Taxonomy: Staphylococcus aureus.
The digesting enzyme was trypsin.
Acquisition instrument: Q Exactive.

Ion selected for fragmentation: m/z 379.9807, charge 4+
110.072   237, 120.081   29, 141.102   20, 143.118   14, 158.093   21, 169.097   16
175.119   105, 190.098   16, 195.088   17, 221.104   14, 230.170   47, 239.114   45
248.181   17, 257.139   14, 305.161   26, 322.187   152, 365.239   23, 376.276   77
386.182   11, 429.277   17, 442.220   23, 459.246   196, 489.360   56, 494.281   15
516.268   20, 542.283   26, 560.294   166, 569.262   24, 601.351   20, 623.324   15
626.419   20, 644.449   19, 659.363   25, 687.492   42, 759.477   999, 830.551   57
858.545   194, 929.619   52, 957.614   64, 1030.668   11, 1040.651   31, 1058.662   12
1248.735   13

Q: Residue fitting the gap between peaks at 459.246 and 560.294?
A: Gap of 101.048 observed, consistent with residue mass 101.048 for threonine (T).

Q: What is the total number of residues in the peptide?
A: It contains 9 residues.

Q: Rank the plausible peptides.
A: [TMT6plex]-K[TMT6plex]GDVVTHFR (prob. 99%)

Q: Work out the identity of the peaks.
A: 110.072 (immonium H) | 120.081 (immonium F) | 158.093 (y1-NH3) | 175.119 (y1) | 221.104 (int TH-H2O) | 230.170 (whole tag) | 239.114 (int TH) | 305.161 (y2-NH3) | 322.187 (y2) | 386.182 (int THF) | 442.220 (y3-NH3) | 459.246 (y3) | 542.283 (y4-H2O) | 560.294 (y4) | 644.449 (b2) | 659.363 (y5) | 759.477 (b3) | 830.551 (a4) | 858.545 (b4) | 929.619 (a5) | 957.614 (b5) | 1030.668 (a6) | 1040.651 (b6-H2O) | 1058.662 (b6)

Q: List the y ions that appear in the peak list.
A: y1, y2, y3, y4 and y5.

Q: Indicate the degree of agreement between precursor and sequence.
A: Compared with the calculated m/z (379.9805), the error amounts to +0.6 ppm.